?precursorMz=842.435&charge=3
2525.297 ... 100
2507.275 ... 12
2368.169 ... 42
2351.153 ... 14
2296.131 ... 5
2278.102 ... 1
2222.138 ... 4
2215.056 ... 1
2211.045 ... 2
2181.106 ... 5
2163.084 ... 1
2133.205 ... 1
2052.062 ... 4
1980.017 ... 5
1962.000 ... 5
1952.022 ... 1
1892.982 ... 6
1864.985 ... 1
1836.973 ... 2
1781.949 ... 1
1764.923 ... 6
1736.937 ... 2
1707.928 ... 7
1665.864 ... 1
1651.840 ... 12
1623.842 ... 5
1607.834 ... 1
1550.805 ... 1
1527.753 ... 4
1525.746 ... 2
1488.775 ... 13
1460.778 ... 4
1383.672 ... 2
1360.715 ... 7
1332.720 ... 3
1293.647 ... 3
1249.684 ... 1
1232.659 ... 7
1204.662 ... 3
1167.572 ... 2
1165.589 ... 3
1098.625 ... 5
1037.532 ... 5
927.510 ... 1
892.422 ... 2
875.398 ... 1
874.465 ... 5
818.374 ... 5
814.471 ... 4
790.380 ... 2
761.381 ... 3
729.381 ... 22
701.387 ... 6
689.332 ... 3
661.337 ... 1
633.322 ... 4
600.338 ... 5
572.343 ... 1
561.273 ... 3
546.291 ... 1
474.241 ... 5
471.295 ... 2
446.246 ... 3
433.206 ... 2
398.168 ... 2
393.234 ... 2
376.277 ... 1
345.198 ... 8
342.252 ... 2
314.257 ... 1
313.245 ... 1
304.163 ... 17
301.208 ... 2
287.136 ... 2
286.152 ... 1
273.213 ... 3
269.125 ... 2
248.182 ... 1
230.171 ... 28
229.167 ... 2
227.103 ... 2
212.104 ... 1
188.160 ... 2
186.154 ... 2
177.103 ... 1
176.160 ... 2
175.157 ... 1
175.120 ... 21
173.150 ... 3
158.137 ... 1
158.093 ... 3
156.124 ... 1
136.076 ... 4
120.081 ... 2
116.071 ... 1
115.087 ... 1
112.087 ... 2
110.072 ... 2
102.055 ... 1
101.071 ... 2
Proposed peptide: (+229.16)-DESQEGK(+229.16)QQYLQSIEER
Estimated confidence: 0.99
Molecular formula: C101[13C]8H175N27[15N]2O39
Explained intensity: 66%
Bond coverage: 16 of 16
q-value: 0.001
Protein match: Succinate dehydrogenase [ubiquinone] iron-sulfur subunit, mitochondrial (SDHB, P21912)
Protein positions: 161-177
Protein's organism: Homo sapiens
Precursor neutral mass: 2524.283 Da
Residues the ladder does not order: none
Interpreted peaks: 175.12 (y1) | 304.16 (y2) | 433.21 (y3) | 546.29 (y4) | 633.32 (y5) | 761.38 (y6) | 874.47 (y7) | 1037.53 (y8) | 1165.59 (y9) | 1293.65 (y10) | 1707.93 (y12) | 1836.97 (y13) | 2052.06 (y15) | 2181.11 (y16) | 345.20 (b1) | 474.24 (b2) | 561.27 (b3) | 689.33 (b4) | 818.37 (b5) | 875.40 (b6) | 1232.66 (b7) | 1360.72 (b8) | 1488.78 (b9) | 1651.84 (b10) | 1764.92 (b11) | 1892.98 (b12) | 1980.02 (b13) | 2222.14 (b15) | 158.09 (y1-NH3) | 286.15 (y2-H2O) | 287.14 (y2-NH3) | 2163.08 (y16-H2O) | 1962.00 (b13-H2O) | 1167.57 (b16-NH3++) | 446.25 (a2) | 661.34 (a4) | 790.38 (a5) | 1204.66 (a7) | 1332.72 (a8) | 1460.78 (a9) | 1623.84 (a10) | 1736.94 (a11) | 1864.99 (a12) | 1952.02 (a13) | 2525.30 (p) | 101.07 (immonium Q) | 102.06 (immonium E) | 112.09 (immonium R-NH3) | 136.08 (immonium Y) | 230.17 (whole tag)

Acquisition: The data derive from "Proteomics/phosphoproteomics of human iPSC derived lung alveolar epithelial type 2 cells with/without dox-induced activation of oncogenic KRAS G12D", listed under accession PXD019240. The origin of the sample is Homo sapiens. Recorded for this sample: strain: iPSC line with NKX2-1 GFP and SFTPC tdTomato reporters; material: iPSC-derived alveolar epithelial type 2 cells; genotype: doxycycline-inducible KRAS G12D in AAVS1; extract: whole proteome; tmt mix: doxycycline vs vehicle. The peptides come from proteins digested with trypsin. Instrument = Q Exactive HF-X. These are deconvoluted peaks, so an ion of higher charge, the precursor included, can appear at its 1+ m/z.